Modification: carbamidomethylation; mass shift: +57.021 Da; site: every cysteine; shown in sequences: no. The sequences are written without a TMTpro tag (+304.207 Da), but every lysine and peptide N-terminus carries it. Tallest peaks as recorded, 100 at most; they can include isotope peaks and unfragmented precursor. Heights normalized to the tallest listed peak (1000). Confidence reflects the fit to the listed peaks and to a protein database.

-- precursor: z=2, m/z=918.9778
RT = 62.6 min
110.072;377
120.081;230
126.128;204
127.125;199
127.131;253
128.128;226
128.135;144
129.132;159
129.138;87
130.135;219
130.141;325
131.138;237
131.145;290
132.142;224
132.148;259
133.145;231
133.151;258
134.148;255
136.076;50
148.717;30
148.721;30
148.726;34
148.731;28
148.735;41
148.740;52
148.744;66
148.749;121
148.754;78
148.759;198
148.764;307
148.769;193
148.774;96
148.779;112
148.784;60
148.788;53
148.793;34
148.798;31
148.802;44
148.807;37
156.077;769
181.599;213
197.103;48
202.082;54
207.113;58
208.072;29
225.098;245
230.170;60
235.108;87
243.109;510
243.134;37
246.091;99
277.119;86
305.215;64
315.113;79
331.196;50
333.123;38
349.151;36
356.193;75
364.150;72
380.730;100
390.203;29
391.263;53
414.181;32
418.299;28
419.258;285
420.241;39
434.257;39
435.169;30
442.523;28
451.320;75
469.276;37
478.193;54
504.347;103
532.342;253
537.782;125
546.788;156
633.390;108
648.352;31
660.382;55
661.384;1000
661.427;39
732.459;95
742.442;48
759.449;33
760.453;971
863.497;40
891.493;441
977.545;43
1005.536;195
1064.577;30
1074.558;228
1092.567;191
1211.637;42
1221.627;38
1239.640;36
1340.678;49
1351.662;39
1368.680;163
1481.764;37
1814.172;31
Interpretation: NIEVMNSFELLSH (0.99)
Modified residues: only the fixed ones; Chemical formula: C75[13C]7H130N18[15N]2O25S; Precursor mass error: -0.1 ppm; Share of listed intensity explained: 79%; Source protein: COP9 signalosome complex subunit 6 (Cops6, O88545); Residues: 77-89; Species: Mus musculus; Neutral mass: 1835.941 Da; Cleavage: one end was not made by the enzyme; Residues whose order the peaks leave open: none
Assigned peaks: 156.077 = y1, 243.109 = y2, 356.193 = y3, 469.276 = y4, 419.258 = b1, 532.342 = b2, 661.384 = b3, 760.453 = b4, 891.493 = b5, 1005.536 = b6, 1092.567 = b7, 1239.640 = b8, 1368.680 = b9, 1481.764 = b10, 225.098 = y2-H2O, 742.442 = b4-H2O, 1074.558 = b7-H2O, 1221.627 = b8-H2O, 1351.662 = b9-NH3, 391.263 = a1, 504.347 = a2, 633.390 = a3, 732.459 = a4, 863.497 = a5, 977.545 = a6, 1064.577 = a7, 1211.637 = a8, 1340.678 = a9, 202.082 = int(NS), 207.113 = int(SF-CO), 235.108 = int(SF), 243.134 = int(IE), 246.091 = int(MN), 277.119 = int(FE), 315.113 = int(MNS-H2O), 333.123 = int(MNS), 349.151 = int(NSF), 364.150 = int(SFE), 390.203 = int(FEL), 478.193 = int(NSFE), 110.072 = immonium H, 120.081 = immonium F, 305.215 = whole tag, 126.128 = reporter, 127.125 = reporter, 127.131 = reporter, 128.128 = reporter, 128.135 = reporter, 129.132 = reporter, 129.138 = reporter, 130.135 = reporter, 130.141 = reporter, 131.138 = reporter, 131.145 = reporter, 132.142 = reporter, 132.148 = reporter, 133.145 = reporter, 133.151 = reporter, 134.148 = reporter

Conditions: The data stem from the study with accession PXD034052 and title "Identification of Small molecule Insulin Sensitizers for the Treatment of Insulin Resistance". The sample originates from Mus musculus. The study develops a luminescence-based high-throughput assay for GLUT4 translocation and identifies a small-molecule insulin sensitizer that acts through Unc119 proteins, independently of PPAR. Proteomics samples were TMTpro 16-plex labelled, pooled and fractionated, so each run holds a mix of conditions. Recorded for this sample: multiplex: pooled TMTpro-16plex channels of mixed experimental conditions. Digestion enzyme: trypsin. The instrument was Orbitrap Eclipse, and the fragmentation method was HCD.